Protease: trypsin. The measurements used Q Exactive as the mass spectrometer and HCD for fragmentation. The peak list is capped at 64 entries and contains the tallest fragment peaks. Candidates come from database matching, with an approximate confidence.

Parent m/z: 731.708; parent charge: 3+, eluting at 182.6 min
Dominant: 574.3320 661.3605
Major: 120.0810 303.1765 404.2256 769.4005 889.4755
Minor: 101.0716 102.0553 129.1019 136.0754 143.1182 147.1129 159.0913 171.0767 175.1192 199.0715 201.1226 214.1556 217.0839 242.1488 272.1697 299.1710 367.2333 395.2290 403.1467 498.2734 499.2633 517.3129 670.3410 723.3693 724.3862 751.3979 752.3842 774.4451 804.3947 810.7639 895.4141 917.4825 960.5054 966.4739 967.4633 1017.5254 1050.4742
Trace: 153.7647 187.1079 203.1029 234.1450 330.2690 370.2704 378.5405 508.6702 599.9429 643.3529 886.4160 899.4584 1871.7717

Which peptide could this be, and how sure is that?
QLGIEEVFTSEADLSGITGAR (99%)

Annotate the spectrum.
101.0716 a1; 102.0553 imm(E); 120.0810 imm(F); 175.1192 y1; 199.0715 int(SE-18); 201.1226 int(LS); 214.1556 a2; 217.0839 int(SE); 242.1488 b2; 299.1710 b3; 303.1765 y3; 395.2290 b4-17; 403.1467 int(SEAD); 404.2256 y4; 517.3129 y5; 574.3320 y6; 643.3529 y7-18; 661.3605 y7; 670.3410 b6; 751.3979 b7-18; 752.3842 b7-17; 769.4005 b7; 774.4451 y8; 889.4755 y9; 899.4584 b8-17; 960.5054 y10; 967.4633 y19-18^2; 1017.5254 b9

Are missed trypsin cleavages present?
Missed sites: 0.

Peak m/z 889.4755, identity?
The signal at m/z 889.4755 corresponds to y9, namely the last 9 residues (DLSGITGAR), charge 1+.